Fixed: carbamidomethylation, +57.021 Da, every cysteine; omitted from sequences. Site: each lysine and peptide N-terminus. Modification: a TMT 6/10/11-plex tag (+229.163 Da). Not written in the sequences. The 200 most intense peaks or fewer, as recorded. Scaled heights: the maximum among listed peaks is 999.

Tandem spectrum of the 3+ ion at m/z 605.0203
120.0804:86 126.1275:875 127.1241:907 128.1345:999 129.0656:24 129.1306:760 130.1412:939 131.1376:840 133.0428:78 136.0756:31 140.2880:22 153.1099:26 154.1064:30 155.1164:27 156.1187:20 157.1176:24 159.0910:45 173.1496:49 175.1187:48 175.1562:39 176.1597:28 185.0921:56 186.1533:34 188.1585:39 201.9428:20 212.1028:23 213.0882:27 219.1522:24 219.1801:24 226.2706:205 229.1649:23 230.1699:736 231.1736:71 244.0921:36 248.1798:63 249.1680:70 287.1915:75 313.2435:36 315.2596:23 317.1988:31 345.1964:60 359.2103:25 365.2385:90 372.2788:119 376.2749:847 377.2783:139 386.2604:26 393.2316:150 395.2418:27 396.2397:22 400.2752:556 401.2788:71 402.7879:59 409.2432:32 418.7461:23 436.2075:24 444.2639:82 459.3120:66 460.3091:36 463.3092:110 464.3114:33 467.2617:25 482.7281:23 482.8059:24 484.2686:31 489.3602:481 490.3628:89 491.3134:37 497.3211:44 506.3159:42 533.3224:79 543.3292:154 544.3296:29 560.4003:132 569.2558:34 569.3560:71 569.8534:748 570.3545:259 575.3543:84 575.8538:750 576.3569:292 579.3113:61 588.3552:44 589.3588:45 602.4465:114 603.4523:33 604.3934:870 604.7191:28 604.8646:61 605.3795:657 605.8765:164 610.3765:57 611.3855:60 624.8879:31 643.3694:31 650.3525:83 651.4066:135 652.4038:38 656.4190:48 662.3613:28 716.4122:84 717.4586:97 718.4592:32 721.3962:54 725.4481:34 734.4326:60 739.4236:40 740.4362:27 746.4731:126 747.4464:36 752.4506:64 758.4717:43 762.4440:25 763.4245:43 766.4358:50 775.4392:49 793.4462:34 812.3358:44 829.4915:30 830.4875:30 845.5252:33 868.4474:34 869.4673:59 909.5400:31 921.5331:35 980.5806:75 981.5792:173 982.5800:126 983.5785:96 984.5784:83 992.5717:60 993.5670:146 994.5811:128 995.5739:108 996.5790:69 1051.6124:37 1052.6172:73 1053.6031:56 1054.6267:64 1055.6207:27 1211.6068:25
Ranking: {"GLPPGTTDQDLIK": "99%"}
Modified residues: only the fixed ones
Formula: C75[13C]8H139N17[15N]2O25
Calculated mass: 1812.0399 Da
Precursor mass error: -0.4 ppm
Cleavages seen: 9 of 12
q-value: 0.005
Organism: Homo sapiens
Measured neutral mass: 1812.039 Da
Residues the ladder does not order: P4-G5, T7-D8, Q9-D10
Matched peaks: reporter ion 126.1275, reporter ion 127.1241, reporter ion 128.1345, reporter ion 129.1306, reporter ion 130.1412, reporter ion 131.1376, tag ion 230.1699, tag ion isotope 231.1736, b1 287.1915, a2 372.2788, y1 376.2749, y1 isotope 377.2783, b2 400.2752, b2 isotope 401.2788, y2 489.3602, y2 isotope 490.3628, b3 497.3211, int PPGTTD 569.2558, y3 602.4465, y3 isotope 603.4523, y10-NH3^2+ 650.3525, b5 651.4066, b5 isotope 652.4038, b6-H2O 734.4326, b6 752.4506, y5 845.5252, b10 1211.6068

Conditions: Organism of origin: Homo sapiens. Experimental condition: strain: SaOS-2; material: osteosarcoma cells; tmt mix: MST4 overexpression and empty vector control, three replicates each. Peptides were generated by digestion with trypsin. Acquired on Orbitrap Fusion with HCD.